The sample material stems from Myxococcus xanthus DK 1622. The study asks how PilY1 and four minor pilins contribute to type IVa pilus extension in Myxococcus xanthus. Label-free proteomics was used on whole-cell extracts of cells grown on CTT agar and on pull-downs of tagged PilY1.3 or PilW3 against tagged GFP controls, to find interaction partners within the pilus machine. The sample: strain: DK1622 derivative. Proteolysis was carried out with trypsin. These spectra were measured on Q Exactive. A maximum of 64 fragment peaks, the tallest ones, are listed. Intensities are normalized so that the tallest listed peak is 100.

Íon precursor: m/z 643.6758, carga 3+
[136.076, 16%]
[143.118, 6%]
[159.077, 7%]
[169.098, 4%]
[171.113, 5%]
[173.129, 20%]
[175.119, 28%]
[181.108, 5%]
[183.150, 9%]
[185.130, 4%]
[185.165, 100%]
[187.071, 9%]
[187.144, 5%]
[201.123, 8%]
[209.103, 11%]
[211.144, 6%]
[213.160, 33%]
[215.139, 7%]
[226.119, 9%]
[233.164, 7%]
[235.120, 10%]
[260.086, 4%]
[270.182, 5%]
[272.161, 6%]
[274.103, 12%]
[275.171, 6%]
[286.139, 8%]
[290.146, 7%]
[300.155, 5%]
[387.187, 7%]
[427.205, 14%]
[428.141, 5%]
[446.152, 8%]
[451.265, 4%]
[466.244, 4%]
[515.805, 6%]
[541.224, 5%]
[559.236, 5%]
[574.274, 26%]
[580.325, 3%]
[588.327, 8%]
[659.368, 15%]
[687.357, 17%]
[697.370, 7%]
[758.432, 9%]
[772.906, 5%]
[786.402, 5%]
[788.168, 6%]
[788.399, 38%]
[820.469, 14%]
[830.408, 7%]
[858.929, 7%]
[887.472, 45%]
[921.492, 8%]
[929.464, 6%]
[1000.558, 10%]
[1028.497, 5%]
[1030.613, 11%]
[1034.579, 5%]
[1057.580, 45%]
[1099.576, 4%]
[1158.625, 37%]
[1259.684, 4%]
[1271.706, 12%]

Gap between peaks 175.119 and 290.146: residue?
With a residue mass of 115.027, aspartate (D) matches the gap of 115.027.

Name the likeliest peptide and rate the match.
VLGDSGELTGIVTLFHDR [99%]

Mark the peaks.
175.12 y1 +R, 290.15 y2 +D, 427.21 y3 +H, 574.27 y4 +F, 687.36 y5 +L, 788.40 y6 +T, 887.47 y7 +V, 1000.56 y8 +I, 1057.58 y9 +G, 1158.63 y10 +T, 1271.71 y11 +L, 772.91 y14++ +SGE, 858.93 y16++ +GD, 213.16 b2 +VL, 270.18 b3 +G, 929.46 b10, 185.17 a2, 143.12 int. LG-CO, 159.08 int. TG, 171.11 int. LG, 173.13 int. VT-CO, 187.07 int. GE, 187.14 int. LT-CO, 201.12 int. VT, 215.14 int. LT, 260.09 int. GDS, 272.16 int. LTG, 274.10 int. SGE, 286.14 int. LGD, 300.16 int. GEL, 387.19 int. SGEL
Further peaks fit a co-eluting peptide: HALFVEPHPGFFLHDVDPQLYVAHYLR/5 at m/z 644.34, with 209.10 b2, 451.27 y3, 588.33 y4, 659.37 y5, 697.37 b6, 758.43 y6, 921.49 y7, 1034.58 y8, 1259.68 y10